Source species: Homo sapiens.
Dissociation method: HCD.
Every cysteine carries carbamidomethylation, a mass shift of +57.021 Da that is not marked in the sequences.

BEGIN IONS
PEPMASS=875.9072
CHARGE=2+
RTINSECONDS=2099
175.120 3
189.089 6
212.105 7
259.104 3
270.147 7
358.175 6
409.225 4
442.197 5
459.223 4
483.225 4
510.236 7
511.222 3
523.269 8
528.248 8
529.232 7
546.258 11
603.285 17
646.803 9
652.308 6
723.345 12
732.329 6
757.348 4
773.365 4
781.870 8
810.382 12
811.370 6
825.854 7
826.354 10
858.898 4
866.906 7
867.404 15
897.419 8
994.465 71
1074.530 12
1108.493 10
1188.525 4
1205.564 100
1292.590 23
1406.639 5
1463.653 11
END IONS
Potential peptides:
#1 TSVGNSPNPSSAENSFR, very strong
Mods: none; Chemical formula: C71H111N23O29; Explained intensity: 90%; Backbone bonds with an ion: 14 of 16; Protein's organism: Homo sapiens
Annotated peaks: {"y11": 1205.564, "y9": 994.465, "y12": 1292.590, "y11++": 603.285, "parent-NH3++": 867.404, "y6": 723.345, "y7": 810.382, "y14": 1463.653, "b6": 546.258, "y10": 1108.493, "y12++": 646.803, "b6-H2O": 528.248, "y8": 897.419, "y4": 523.269, "y15++": 781.870, "b6-NH3": 529.232, "internal PN": 212.105, "b3-H2O": 270.147, "parent-H2O++": 866.906, "b2": 189.089, "internal SVGN": 358.175, "y14++": 732.329, "y5": 652.308, "y13": 1406.639, "b5-NH3": 442.197, "b8": 757.348, "y11-NH3": 1188.525, "y15-NH3++": 773.365, "internal PNPSS": 483.225, "b5": 459.223, "y3": 409.225, "y1": 175.120, "internal GNS": 259.104}